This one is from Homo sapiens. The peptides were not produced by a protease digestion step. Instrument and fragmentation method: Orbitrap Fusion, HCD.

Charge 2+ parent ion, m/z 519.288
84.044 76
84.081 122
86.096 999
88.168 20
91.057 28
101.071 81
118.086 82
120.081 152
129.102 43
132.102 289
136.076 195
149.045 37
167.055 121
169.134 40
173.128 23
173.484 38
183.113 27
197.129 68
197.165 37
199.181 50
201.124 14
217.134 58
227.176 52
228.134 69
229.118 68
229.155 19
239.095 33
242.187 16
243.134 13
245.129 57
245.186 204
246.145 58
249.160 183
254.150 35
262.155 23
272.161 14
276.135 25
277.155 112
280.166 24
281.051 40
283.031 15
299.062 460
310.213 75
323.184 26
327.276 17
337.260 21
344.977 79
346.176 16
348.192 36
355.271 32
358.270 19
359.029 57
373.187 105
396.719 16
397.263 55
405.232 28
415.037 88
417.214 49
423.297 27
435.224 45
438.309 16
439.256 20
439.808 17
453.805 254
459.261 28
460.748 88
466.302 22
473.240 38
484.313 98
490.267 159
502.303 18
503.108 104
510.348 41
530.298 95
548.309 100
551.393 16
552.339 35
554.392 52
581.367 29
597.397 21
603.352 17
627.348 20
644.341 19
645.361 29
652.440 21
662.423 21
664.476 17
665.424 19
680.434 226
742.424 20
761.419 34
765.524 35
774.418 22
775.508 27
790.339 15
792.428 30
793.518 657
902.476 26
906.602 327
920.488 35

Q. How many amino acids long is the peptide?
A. 9 amino acid residues.

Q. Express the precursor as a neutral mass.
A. Using (m/z − 1.00728) × 2, the mass is 1036.561 Da.

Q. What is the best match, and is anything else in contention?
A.
1. YIASLPFQV [0.99]

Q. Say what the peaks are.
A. 86.096 -> immonium L/I, 136.076 -> immonium Y, 249.160 -> a(2), 490.267 -> y(4), 120.081 -> immonium F, 277.155 -> b(2), 373.187 -> internal PFQ, 548.309 -> b(5), 530.298 -> b(5)-H2O, 118.086 -> y(1), 101.071 -> immonium Q, 84.044 -> immonium Q-NH3, 228.134 -> y(2)-H2O, 229.118 -> y(2)-NH3, 246.145 -> y(2), 417.214 -> b(4)-H2O, 435.224 -> b(4), 473.240 -> y(4)-NH3, 348.192 -> b(3), 920.488 -> b(8), 254.150 -> internal IAS-H2O, 761.419 -> y(7), 792.428 -> b(7), 645.361 -> b(6), 902.476 -> b(8)-H2O, 774.418 -> b(7)-H2O, 627.348 -> b(6)-H2O, 603.352 -> y(5), 272.161 -> internal IAS
Another precursor seems to contribute: KLLEPVLLL (2+), giving 132.102 -> y(1), 242.187 -> b(2), 245.186 -> y(2), 355.271 -> b(3), 358.270 -> y(3), 484.313 -> b(4), 554.392 -> y(5), 581.367 -> b(5), 680.434 -> b(6), 793.518 -> b(7), 906.602 -> b(8)